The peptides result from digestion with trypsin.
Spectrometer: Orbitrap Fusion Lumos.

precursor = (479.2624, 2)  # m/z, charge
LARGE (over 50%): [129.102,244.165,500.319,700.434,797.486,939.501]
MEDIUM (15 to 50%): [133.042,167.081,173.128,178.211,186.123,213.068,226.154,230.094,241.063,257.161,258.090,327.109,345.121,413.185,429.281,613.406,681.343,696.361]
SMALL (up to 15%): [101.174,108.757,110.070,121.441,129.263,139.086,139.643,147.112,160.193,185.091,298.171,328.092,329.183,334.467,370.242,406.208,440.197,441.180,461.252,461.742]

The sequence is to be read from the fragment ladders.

The precursor m/z of 479.2624 at charge 2+ translates to a neutral mass of 956.510 Da.

y ions: C-terminus first, starting mass water plus a proton (19.018):
y1 147.112: +128.094 = K
y2 244.165: +97.053 = P
y4 429.281: +185.116 = possibly G + K (order not shown)
y5 500.319: +71.038 = A
y6 613.406: +113.087 = L/I
y7 700.434: +87.028 = S
y8 797.486: +97.052 = P
Subtracting the last y ion from MH+: 160.03 = C(+57.02)

b ladder from the N-terminus, baseline proton = 1.007:
b2 258.090: +257.083 = possibly C(+57.02) + P, or E + Q (order not shown)
b3 345.121: +87.031 = S

Reading, N- to C-terminus: C(+57.02)PSLA[185.116]PK (unresolved stretches are given as masses). Any L could be I.

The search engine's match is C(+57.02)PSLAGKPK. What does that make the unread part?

185.116: GK, 185.116 by calculation
The peptide's calculated mass is 956.511 Da.

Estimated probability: 0.99
Matched peaks:
129.10 → y1-H2O
133.04 → a1
147.11 → y1
167.08 → PS-H2O internal
185.09 → PS internal
186.12 → GK internal
226.15 → y2-H2O
230.09 → a2
244.17 → y2
257.16 → AGK internal
258.09 → b2
327.11 → b3-H2O
329.18 → SLAG internal
345.12 → b3
370.24 → LAGK internal
406.21 → b8^2
429.28 → y4
440.20 → b4-H2O
500.32 → y5
613.41 → y6
700.43 → y7
797.49 → y8